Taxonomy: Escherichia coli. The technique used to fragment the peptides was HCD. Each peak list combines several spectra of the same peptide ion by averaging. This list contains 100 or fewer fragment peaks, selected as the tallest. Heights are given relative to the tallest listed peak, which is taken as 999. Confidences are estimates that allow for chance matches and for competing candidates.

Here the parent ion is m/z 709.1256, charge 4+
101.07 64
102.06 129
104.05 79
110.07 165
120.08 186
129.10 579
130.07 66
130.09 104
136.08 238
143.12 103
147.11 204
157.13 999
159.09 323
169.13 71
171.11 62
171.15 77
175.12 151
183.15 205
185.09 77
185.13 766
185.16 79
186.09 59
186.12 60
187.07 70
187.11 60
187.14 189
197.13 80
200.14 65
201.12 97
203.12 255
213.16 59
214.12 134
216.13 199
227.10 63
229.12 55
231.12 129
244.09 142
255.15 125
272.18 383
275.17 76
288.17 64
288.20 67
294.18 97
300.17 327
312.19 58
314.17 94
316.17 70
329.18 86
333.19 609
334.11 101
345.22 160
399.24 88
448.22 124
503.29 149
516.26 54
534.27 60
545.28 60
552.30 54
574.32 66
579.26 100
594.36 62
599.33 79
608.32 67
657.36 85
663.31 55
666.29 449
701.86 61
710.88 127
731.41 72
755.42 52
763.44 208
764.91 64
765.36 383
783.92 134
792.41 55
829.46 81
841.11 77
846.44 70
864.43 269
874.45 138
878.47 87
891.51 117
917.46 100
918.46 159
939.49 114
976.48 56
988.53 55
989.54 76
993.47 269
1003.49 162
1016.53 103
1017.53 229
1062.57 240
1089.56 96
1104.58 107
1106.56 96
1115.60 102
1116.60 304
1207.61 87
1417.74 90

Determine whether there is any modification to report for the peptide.
No, none to report.

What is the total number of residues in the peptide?
It contains 25 residues.

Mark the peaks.
imm E 102.06
imm M 104.05
imm H 110.07
y1-H2O 129.10
y1-NH3 130.09
y1 147.11
a2 157.13
imm W 159.09
internal-PS 185.09
b2 185.13
internal-VS 187.11
internal-EV-CO 201.12
internal-SK 216.13
internal-EP 227.10
internal-EV 229.12
internal-PIT-H2O 294.18
internal-PIT 312.19
b3 314.17
y2-NH3 316.17
y2 333.19
internal-SMD 334.11
y3 448.22
internal-PLAHD 534.27
y4 579.26
internal-PSKPLA 594.36
b18+++ 657.36
internal-PLAHDE 663.31
y5 666.29
y13-NH3++ 764.91
y6 765.36
y7 864.43
y8 993.47
y19++ 1104.58
y9 1106.56
y10 1207.61
y12 1417.74

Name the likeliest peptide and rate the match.
1. ALEPSKPLAHDEKPITIEVVSMDWK	0.99